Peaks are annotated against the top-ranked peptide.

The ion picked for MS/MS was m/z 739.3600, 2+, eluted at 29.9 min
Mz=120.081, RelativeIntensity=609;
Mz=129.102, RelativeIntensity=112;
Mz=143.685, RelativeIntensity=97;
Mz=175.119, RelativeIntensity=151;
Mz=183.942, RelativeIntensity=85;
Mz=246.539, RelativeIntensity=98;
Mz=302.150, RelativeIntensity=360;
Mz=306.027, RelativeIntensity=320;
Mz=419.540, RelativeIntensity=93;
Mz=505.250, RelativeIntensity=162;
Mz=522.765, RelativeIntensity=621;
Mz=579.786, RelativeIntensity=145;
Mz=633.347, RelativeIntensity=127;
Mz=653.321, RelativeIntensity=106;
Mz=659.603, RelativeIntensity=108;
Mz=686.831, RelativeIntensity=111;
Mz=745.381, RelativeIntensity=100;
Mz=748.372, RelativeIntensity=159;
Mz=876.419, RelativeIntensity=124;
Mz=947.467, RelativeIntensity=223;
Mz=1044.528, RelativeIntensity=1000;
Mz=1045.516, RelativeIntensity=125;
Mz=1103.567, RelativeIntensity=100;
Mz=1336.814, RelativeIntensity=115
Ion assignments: 175.119 is y1 +R | 505.250 is y4 +C[Carbamidomethyl]GI | 633.347 is y5 +K | 748.372 is y6 +D | 947.467 is y8 +AQ | 1044.528 is y9 +P | 522.765 is y9++ | 579.786 is y10++ +N | 653.321 is y11++ +F | 302.150 is b3-H2O | 120.081 is immonium F
Best match: ATFNPAQDKC[Carbamidomethyl]GIR
Probability: 90%
Mods: carbamidomethylation on C10 | Elemental formula: C62H100N20O20S | Mass error: -6.0 ppm | Bonds covered: 8 of 12 | Organism: Homo sapiens | Observed mass: 1476.705 Da

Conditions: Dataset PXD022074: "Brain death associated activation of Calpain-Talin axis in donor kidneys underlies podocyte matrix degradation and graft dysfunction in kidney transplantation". The material is from Homo sapiens. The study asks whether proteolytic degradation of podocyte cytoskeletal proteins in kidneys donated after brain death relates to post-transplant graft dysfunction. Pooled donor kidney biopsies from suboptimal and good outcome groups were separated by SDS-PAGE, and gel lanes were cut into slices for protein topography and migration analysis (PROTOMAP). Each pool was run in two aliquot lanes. Sample details: run type: fraction series; material: kidney cortex biopsy, pooled; fraction: gel slice 06. Cleaved with trypsin. MS/MS acquired on Q Exactive HF.